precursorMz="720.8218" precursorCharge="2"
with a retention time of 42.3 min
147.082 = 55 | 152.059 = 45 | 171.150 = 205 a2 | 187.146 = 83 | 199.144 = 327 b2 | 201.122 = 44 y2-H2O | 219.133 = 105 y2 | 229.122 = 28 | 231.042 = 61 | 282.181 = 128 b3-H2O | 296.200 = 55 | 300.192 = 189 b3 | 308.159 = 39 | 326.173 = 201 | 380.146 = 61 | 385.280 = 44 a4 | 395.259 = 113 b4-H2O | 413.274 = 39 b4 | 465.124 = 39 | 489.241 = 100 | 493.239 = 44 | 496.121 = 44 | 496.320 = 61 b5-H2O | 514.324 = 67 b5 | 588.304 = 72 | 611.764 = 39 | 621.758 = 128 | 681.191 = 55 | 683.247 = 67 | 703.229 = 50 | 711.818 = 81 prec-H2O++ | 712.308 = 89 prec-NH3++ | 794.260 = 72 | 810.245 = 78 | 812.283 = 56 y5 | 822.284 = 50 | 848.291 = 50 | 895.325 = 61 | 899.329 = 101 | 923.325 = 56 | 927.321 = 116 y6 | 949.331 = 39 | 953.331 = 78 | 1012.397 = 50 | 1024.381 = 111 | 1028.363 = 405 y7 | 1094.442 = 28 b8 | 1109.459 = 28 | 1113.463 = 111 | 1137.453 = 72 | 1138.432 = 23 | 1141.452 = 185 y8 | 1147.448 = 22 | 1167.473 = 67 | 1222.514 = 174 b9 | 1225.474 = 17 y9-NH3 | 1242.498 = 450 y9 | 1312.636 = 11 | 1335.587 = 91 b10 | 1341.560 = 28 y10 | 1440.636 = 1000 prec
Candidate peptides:
#1 VVTITDC(gsh)GQLS	85%
PTMs: glutathionylation on C7
Chemical formula: C57H97N15O24S2
Calculated monoisotopic mass: 1439.6272 Da
Error: +1.3 ppm
Explained intensity: 63%
Cleavages seen: 9 of 10
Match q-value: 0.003
Source protein: Peptidyl-prolyl cis-trans isomerase CYP18-4 (CYP18-4, Q42406)
Taxon: Arabidopsis thaliana
Precursor neutral mass: 1439.629 Da
Order not fixed by the main ion series: C7-G8

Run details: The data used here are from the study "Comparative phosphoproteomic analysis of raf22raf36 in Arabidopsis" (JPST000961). This sample is of Arabidopsis thaliana origin. Proteins were cut into peptides with trypsin. Spectrometer: TripleTOF 5600.